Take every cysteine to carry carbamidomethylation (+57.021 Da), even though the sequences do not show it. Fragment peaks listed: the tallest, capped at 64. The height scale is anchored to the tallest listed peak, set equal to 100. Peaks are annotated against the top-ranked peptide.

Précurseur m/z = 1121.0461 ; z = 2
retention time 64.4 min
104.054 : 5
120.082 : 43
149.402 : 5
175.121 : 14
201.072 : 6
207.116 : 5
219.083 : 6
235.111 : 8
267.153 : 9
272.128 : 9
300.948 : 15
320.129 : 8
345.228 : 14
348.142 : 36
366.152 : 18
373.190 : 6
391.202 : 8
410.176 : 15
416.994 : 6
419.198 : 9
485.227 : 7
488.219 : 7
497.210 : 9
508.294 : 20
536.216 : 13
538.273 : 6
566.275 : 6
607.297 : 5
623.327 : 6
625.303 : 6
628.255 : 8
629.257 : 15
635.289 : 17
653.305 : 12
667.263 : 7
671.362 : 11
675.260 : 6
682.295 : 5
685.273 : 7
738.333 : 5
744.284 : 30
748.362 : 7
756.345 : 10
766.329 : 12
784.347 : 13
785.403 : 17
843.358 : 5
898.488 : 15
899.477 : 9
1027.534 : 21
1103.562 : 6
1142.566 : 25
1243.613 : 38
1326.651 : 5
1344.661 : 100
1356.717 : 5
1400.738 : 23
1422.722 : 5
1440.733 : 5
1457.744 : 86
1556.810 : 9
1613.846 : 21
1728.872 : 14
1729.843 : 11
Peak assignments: 175.121: y1 +R, 345.228: y3 +GL, 508.294: y4 +Y, 671.362: y5 +Y, 785.403: y6 +N, 898.488: y7 +L, 1027.534: y8 +E, 1142.566: y9 +D, 1243.613: y10 +T, 1344.661: y11 +T, 1457.744: y12 +I, 1556.810: y13 +V, 1613.846: y14 +G, 1728.872: y15 +D, 219.083: b2 +MS, 366.152: b3 +F, 628.255: b5 +FD, 685.273: b6 +G, 784.347: b7 +V, 1326.651: y11-H2O, 1440.733: y12-NH3, 201.072: b2-H2O, 348.142: b3-H2O, 667.263: b6-H2O, 766.329: b7-H2O, 756.345: a7, 207.116: int SF-CO, 235.111: int SF, 272.128: int DGV, 320.129: int FDG, 391.202: int LNY, 410.176: int FFD, 419.198: int FDGV, 497.210: int SFFD, 104.054: immonium M, 120.082: immonium F
Top candidate: MSFFDGVITTDELNYYGLR 99%
Modified residues: none; Molecular formula: C102H149N23O32S; Theoretical neutral mass: 2240.0460 Da; Mass error: +14.1 ppm; Share of listed intensity explained: 72%; Protein match: NADH-dependent flavin oxidoreductase (RAK27_14185, A0AAW9K213); Protein positions: 29-47; Species: Carnobacterium maltaromaticum

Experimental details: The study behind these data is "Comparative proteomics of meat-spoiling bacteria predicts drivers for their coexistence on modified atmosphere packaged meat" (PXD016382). Sample conditions: material: bacterial cells; medium: meat simulation medium; time: exponential growth phase. Digest: trypsin. Acquisition details: instrument Q Exactive HF-X, fragmentation HCD.